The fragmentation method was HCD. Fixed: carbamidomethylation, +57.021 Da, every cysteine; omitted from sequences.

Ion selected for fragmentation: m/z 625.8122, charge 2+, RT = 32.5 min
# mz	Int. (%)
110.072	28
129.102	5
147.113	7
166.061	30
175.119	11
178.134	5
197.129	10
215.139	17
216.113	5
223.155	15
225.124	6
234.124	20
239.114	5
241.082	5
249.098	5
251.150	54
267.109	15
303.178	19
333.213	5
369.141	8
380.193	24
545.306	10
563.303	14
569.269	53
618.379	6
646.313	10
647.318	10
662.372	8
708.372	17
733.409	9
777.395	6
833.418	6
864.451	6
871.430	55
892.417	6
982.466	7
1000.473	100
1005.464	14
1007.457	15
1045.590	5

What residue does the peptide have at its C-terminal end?
The residue is arginine (R).

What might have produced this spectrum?
IHEYYLEQR (confidence 99%)

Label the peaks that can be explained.
* 1000.473 = y7
* 871.430 = y6
* 251.150 = b2
* 569.269 = y8(2+)
* 110.072 = Imm-H
* 380.193 = b3
* 303.178 = y2
* 708.372 = y5
* 267.109 = internal HE
* 223.155 = a2
* 175.119 = y1
* 545.306 = y4
* 982.466 = y7-H2O
* 249.098 = internal HE-H2O
* 239.114 = internal HE-CO

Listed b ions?
b2 and b3.

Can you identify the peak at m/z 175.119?
m/z 175.119, ion y1, the last residue (R), charge 1+.

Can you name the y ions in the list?
y1, y2, y4, y5, y6, y7 and y8.

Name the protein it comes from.
Testis-specific Y-encoded-like protein 6 (TSPYL6, Q8N831), residues 233 to 241.